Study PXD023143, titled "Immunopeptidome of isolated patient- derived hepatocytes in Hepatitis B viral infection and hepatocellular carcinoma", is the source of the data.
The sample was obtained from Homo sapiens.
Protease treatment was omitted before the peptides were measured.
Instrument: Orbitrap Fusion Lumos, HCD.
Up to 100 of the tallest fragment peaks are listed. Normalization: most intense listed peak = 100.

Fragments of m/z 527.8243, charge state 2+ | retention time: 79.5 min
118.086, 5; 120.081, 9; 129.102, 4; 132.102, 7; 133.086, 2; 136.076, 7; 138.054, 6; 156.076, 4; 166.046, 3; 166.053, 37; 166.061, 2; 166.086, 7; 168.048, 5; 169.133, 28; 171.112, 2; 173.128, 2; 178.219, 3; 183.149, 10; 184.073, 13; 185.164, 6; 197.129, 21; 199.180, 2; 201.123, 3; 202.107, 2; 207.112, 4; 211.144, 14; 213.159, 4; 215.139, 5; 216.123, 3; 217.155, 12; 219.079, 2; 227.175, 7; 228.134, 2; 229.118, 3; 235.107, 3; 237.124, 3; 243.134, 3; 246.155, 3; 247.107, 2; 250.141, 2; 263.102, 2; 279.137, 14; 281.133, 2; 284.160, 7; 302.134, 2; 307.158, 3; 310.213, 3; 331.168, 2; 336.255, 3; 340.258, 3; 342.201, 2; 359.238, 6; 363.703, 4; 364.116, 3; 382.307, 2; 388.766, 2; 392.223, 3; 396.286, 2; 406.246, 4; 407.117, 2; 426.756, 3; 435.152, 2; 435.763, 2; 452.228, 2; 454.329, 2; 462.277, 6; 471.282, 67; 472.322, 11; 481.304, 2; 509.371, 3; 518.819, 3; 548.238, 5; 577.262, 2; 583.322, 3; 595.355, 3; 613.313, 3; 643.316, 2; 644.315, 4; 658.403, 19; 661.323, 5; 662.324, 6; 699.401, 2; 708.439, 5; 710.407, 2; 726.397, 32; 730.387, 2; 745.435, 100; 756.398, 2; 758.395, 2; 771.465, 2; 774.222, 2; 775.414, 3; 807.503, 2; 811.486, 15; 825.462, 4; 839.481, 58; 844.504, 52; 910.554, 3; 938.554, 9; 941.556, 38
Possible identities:
1. IPVSWLIRA	confident, 99%
Molecular formula: C51H83N13O11; Theoretical neutral mass: 1053.6335 Da; Precursor error: +0.5 ppm; Explained intensity: 49%; Cleavages seen: 7 of 8; Protein's organism: Homo sapiens; Order taken from the database: R8-A9
Annotation:
169.133 → internal-PV-CO
183.149 → a2
197.129 → internal-PV
199.180 → internal-LI-CO
211.144 → b2
227.175 → internal-LI
246.155 → y2
284.160 → internal-PVS
310.213 → b3
359.238 → y3
462.277 → y8-H2O++
471.282 → y8++
472.322 → y4
518.819 → precursor-H2O++
583.322 → b5
658.403 → y5
745.435 → y6
844.504 → y7
941.556 → y8